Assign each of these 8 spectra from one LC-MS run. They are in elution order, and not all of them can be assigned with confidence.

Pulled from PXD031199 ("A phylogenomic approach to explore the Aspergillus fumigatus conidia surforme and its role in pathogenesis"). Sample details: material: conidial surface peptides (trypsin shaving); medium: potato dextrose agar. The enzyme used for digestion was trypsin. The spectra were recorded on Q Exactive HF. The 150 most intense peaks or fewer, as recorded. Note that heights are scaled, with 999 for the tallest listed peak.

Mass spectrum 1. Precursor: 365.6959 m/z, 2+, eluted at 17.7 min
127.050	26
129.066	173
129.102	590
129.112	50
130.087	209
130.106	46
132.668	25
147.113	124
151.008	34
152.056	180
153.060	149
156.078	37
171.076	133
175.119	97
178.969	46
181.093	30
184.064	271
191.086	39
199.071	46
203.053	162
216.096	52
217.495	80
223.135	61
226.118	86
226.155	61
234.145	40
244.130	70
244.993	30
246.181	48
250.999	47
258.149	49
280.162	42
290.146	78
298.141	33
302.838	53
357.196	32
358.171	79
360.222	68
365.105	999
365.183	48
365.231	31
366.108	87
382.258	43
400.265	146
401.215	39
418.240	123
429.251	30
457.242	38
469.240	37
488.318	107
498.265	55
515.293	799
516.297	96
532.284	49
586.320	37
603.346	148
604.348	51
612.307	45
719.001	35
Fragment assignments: no assignments
Likeliest peptide: no confident match

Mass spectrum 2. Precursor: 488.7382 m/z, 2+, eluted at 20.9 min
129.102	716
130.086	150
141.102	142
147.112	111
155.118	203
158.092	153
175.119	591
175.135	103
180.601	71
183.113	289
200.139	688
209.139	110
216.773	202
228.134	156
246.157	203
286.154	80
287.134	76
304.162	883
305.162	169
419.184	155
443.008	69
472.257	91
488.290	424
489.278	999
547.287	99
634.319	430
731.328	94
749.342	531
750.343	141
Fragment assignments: 304.16 y2, 200.14 a2, 175.12 y1, 749.34 y6, 634.32 y5, 305.16 y2 isotope, 228.13 b2, 419.18 y3, 158.09 y1-NH3, 750.34 y6 isotope, 547.29 y4, 731.33 y6-H2O, 286.15 y2-H2O, 287.13 y2-NH3
Likeliest peptide: NLDSKDER [98%]
Formula: C38H65N13O17

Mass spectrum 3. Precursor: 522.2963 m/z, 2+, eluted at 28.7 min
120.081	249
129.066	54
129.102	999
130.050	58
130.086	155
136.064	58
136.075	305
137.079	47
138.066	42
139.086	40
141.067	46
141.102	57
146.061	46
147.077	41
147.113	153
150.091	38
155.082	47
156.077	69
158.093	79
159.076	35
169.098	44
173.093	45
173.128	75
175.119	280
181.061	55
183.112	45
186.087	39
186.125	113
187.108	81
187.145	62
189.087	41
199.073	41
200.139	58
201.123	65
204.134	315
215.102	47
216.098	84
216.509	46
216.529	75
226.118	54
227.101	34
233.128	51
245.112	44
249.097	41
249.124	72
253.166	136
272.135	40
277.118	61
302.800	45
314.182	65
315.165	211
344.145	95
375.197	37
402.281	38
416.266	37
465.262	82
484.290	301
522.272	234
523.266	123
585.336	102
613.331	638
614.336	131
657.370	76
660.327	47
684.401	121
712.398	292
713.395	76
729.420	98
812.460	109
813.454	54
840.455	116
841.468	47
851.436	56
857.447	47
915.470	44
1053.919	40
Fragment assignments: no assignments
Likeliest peptide: unidentified

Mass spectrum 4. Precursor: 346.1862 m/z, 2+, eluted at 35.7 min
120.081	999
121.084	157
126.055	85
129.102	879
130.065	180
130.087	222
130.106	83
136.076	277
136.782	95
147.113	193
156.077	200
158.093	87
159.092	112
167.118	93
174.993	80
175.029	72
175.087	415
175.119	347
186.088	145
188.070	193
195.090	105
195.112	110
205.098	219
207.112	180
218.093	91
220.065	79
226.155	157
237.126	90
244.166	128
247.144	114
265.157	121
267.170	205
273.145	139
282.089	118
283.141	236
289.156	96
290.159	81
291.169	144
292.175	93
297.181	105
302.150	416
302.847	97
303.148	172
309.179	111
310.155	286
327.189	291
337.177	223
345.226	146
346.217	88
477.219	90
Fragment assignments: no assignments
Likeliest peptide: none found

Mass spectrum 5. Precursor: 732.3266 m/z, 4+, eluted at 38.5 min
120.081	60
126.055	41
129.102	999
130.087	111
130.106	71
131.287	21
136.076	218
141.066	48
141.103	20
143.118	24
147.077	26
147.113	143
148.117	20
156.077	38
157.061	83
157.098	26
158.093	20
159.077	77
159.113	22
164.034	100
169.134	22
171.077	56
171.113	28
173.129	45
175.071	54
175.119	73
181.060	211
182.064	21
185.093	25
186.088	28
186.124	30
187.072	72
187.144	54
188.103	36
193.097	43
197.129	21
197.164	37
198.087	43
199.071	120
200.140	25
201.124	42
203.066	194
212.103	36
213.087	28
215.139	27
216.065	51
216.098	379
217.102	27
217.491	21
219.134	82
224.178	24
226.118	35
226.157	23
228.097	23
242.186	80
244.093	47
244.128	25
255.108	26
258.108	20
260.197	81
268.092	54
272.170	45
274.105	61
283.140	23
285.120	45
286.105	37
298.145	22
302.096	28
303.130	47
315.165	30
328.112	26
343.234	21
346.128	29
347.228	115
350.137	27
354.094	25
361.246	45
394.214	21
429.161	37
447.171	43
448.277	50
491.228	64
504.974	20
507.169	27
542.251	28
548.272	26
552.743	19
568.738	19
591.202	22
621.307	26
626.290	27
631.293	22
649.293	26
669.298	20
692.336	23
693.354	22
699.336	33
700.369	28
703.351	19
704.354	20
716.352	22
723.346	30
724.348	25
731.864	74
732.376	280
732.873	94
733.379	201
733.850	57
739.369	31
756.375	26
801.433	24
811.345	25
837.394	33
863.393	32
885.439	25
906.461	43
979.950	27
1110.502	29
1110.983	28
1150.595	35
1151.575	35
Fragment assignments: no assignments
Likeliest peptide: unassigned

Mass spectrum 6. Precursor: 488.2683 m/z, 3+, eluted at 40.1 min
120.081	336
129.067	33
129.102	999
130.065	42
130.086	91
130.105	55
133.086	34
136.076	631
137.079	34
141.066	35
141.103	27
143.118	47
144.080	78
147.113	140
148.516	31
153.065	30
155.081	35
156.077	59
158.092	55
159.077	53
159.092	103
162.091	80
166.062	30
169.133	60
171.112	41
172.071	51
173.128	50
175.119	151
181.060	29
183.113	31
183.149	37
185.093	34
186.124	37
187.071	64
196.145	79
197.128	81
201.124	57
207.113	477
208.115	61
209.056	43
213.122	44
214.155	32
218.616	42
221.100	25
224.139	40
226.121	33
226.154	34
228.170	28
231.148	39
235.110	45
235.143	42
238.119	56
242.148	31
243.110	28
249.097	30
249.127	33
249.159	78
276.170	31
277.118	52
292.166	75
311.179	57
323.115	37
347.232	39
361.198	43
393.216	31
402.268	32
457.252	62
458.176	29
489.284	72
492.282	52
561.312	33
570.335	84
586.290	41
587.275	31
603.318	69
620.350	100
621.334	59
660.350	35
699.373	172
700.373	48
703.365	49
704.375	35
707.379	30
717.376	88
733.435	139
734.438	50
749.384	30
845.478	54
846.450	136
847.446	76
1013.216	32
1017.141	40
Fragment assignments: 129.10 y1-H2O, 136.08 Y immonium, 699.37 y7-H2O, 147.11 y1, 130.09 y1-NH3, 717.38 y7, 144.08 a2, 130.11 y1-H2O isotope, 845.48 y8, 172.07 b2, 700.37 y7-H2O isotope, 660.35 y6, 137.08 Y immonium isotope, 561.31 y10++, 402.27 y4, 393.22 b8-H2O++, 243.11 b3
Likeliest peptide: NGAVYIKGEEAAIK [90%]
Formula: C65H107N17O21

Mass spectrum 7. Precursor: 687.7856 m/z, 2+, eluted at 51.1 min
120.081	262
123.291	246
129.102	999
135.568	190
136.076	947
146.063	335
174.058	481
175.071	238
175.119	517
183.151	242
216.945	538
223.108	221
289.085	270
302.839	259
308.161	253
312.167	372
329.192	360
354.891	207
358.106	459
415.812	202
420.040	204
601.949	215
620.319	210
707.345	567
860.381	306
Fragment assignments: 136.08 Y immonium, 707.35 y7, 175.12 y1, 174.06 b1, 358.11 b3-H2O, 312.17 y3-NH3, 329.19 y3, 146.06 a1, 289.09 b2, 120.08 F immonium, 620.32 y6
Likeliest peptide: [Acetyl]-MDSYESFGSPGR [85%]; alternatively none of these [15%]
Formula: C58H83N15O22S

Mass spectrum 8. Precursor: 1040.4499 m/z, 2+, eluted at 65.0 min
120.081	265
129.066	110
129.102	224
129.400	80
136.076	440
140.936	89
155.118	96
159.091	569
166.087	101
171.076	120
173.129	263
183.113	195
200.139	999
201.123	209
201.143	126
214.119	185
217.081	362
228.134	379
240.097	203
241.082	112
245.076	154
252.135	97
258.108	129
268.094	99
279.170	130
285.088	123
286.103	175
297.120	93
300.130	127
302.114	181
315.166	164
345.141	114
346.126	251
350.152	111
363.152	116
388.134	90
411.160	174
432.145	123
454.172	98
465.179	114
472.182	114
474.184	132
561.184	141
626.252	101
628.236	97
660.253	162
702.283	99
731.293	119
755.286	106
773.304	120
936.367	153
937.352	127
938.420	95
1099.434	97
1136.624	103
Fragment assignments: no assignments
Likeliest peptide: unidentified